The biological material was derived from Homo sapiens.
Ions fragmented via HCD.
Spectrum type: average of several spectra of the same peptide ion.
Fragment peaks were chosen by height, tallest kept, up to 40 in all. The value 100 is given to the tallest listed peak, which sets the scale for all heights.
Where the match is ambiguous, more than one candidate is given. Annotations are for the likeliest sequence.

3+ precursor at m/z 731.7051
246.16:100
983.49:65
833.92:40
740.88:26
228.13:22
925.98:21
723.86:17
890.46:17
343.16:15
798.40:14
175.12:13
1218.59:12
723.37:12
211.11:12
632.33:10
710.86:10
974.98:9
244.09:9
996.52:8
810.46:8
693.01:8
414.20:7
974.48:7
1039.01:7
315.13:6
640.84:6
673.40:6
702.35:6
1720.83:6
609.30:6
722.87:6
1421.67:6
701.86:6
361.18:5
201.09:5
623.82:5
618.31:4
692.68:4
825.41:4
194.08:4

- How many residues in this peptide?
  Length: 20 residues.

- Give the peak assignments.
  y(1) (175.12) | y(2) (246.16) | y(3) (361.18) | y(6) (673.40) | y(7) (810.46) | y(9) (996.52) | y(11)++ (640.84) | y(13)++ (740.88) | y(14)++ (798.40) | y(15)++ (833.92) | y(16)++ (890.46) | y(17)++ (925.98) | y(18)++ (983.49) | b(2) (228.13) | b(3) (343.16) | b(4) (414.20) | b(18)++ (974.48) | y(11)-NH3++ (632.33) | y(18)-NH3++ (974.98) | y(19)-NH3++ (1039.01) | b(2)-NH3 (211.11) | AE internal (201.09) | QD internal (244.09) | QDA internal (315.13)

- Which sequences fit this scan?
  VQDAIADAEQRGEHALKDAR 99%

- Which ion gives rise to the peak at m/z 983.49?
  The peak at m/z 983.49 comes from y(18)++, that is, the last 18 residues (DAIADAEQRGEHALKDAR), charge 2+.

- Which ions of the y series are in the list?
  y1, y2, y3, y6, y7, y9, y11, y13, y14, y15, y16, y17 and y18.

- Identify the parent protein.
  Keratin, type II cytoskeletal 2 epidermal (KRT2, P35908), residues 420 to 439.